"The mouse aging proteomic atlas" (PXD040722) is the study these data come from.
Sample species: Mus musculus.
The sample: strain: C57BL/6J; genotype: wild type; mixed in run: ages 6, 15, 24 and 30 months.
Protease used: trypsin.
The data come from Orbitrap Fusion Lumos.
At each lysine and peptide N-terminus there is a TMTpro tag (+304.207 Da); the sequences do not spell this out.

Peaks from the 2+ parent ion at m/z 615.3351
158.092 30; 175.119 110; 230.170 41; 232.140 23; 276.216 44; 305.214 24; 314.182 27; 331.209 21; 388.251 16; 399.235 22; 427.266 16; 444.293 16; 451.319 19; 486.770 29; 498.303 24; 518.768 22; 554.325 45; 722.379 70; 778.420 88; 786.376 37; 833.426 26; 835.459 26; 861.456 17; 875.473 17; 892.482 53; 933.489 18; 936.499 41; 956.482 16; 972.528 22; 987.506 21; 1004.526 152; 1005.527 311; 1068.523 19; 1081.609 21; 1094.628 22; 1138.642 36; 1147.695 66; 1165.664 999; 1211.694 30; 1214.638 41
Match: M[Oxidation]GYNIGVR [90%]
Modifications: oxidation on M1; Theoretical neutral mass: 1228.6559 Da; Mass error: -0.2 ppm; Intensity explained: 20%; Bond coverage: 5 of 7; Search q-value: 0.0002; From protein: Trafficking protein particle complex subunit 3 (Trappc3, O55013); Location: 47-54
What each peak is: y1-NH3 158.092, y1 175.119, whole tag 305.214, y3-NH3 314.182, y3 331.209, y4-NH3 427.266, y4 444.293, b4-CH4SO 722.379, y7 778.420, b4 786.376, b5-CH4SO 835.459, b6-CH4SO 892.482, b6 956.482